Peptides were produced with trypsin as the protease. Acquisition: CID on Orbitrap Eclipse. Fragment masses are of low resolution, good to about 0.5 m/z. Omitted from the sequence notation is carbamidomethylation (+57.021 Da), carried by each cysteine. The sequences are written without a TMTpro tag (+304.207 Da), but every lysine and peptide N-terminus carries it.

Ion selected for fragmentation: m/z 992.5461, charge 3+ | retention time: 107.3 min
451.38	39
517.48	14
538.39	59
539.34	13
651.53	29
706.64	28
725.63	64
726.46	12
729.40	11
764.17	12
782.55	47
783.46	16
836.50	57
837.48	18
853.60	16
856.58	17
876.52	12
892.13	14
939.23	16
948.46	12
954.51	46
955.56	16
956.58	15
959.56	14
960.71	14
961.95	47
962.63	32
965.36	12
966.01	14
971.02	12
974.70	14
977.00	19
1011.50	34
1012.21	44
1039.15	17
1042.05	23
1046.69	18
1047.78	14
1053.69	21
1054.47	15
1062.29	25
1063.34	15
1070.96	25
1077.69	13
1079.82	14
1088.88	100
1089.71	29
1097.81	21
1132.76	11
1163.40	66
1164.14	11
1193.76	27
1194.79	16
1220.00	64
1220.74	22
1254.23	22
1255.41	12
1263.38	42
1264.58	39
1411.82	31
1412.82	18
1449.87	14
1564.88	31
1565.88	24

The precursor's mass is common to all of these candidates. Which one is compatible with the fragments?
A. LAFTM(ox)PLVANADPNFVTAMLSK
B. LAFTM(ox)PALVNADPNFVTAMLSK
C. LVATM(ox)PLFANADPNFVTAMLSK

The answer is C. Ion types: b and y; matched: 17 for A, 16 for B and 21 for C.

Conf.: 99%
Fragment annotation:
- y1, 451.38
- b2, 517.48
- y2, 538.39
- y2 M+1, 539.34
- y3, 651.53
- y10++, 706.64
- b11++, 725.63
- y11++, 764.17
- y4, 782.55
- y4 M+1, 783.46
- b5, 836.50
- b5 M+1, 837.48
- y5, 853.60
- y13++, 856.58
- y14++, 892.13
- y6, 954.51
- y6 M+1, 955.56
- b15++, 961.95
- b16++, 1011.50
- b7, 1046.69
- b7 M+1, 1047.78
- y7, 1053.69
- b17++, 1062.29
- y17++, 1070.96
- b18-H2O++, 1088.88
- b18++, 1097.81
- b19++, 1163.40
- b8, 1193.76
- b20++, 1220.00
- b21-H2O++, 1254.23
- b21++, 1263.38
- y10, 1411.82
- y10 M+1, 1412.82
- b11, 1449.87
- b12, 1564.88
- b12 M+1, 1565.88